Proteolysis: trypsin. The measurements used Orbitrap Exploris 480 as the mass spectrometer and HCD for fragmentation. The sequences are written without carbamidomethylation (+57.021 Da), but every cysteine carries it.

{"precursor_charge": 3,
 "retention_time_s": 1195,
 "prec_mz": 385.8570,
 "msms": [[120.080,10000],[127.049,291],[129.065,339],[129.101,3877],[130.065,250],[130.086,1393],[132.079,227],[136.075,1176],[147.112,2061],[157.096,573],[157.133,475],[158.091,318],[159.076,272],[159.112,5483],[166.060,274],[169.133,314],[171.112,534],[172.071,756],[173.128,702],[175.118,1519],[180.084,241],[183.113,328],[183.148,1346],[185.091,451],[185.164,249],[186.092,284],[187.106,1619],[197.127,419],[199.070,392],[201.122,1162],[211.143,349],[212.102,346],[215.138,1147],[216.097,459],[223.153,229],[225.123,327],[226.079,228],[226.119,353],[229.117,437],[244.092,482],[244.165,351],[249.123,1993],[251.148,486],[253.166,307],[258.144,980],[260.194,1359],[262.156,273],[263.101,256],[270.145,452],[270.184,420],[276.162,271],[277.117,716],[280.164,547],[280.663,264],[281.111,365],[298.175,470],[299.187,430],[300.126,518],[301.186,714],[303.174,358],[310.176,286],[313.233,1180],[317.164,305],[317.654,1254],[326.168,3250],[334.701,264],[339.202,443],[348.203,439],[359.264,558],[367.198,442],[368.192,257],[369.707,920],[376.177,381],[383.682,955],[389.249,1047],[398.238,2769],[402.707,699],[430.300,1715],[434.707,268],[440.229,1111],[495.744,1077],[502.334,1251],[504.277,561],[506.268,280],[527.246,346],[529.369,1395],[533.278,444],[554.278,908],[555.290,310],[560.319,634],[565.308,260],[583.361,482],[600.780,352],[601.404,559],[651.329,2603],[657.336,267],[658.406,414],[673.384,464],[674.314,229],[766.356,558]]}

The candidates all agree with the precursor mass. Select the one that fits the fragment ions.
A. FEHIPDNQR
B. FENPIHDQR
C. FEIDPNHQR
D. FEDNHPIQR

C, FEIDPNHQR. How many b and y ions match? 4 for A, 4 for B, 8 for C and 4 for D.

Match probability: 99%
Fragment matches: immonium F = 120.080; y1-NH3+ = 158.091; y1+ = 175.118; a2+ = 249.123; b2+ = 277.117; y2+ = 303.174; y5-NH3++ = 317.654; y5++ = 326.168; y6++ = 383.682; y8-H2O++ = 495.744; y4+ = 554.278; y5+ = 651.329; y6+ = 766.356